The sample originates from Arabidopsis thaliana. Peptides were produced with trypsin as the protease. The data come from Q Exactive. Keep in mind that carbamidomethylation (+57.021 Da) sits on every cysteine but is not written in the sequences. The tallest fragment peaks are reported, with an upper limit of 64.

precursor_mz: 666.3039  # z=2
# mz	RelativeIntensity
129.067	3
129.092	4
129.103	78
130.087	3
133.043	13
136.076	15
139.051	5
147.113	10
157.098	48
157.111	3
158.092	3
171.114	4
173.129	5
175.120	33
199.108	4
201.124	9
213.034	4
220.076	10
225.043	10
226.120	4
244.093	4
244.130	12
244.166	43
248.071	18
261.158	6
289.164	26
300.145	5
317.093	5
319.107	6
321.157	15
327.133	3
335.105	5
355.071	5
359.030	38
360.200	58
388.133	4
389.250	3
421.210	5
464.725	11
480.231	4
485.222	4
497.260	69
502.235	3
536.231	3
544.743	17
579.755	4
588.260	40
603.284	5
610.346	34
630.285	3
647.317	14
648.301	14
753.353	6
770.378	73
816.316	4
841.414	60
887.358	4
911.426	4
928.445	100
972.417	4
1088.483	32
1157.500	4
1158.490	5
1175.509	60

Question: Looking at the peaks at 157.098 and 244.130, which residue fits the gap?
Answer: The step is 87.032; serine (S) has residue mass 87.032 and matches it.

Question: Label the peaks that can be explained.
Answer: 129.103 -> a2+, 133.043 -> imm. C(cam), 157.098 -> b2+, 157.111 -> y1-H2O+, 158.092 -> y1-NH3+, 175.120 -> y1+, 220.076 -> internal SC-CO, 226.120 -> b3-H2O+, 244.130 -> b3+, 248.071 -> internal SC, 289.164 -> y2+, 317.093 -> internal SCS-H2O, 319.107 -> internal CSA, 335.105 -> internal SCS, 360.200 -> y3+, 421.210 -> y7++, 464.725 -> y8++, 480.231 -> y4-NH3+, 497.260 -> y4+, 536.231 -> y9-NH3++, 544.743 -> y9++, 588.260 -> y10++, 610.346 -> y5+, 753.353 -> y6-NH3+, 770.378 -> y6+, 841.414 -> y7+, 911.426 -> y8-NH3+, 928.445 -> y8+, 972.417 -> b9+, 1088.483 -> y9+, 1157.500 -> b11+, 1158.490 -> y10-NH3+, 1175.509 -> y10+

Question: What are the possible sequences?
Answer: GVSCSACLHANR - confident

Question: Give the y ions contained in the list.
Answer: y1, y2, y3, y4, y5, y6, y7, y8, y9 and y10.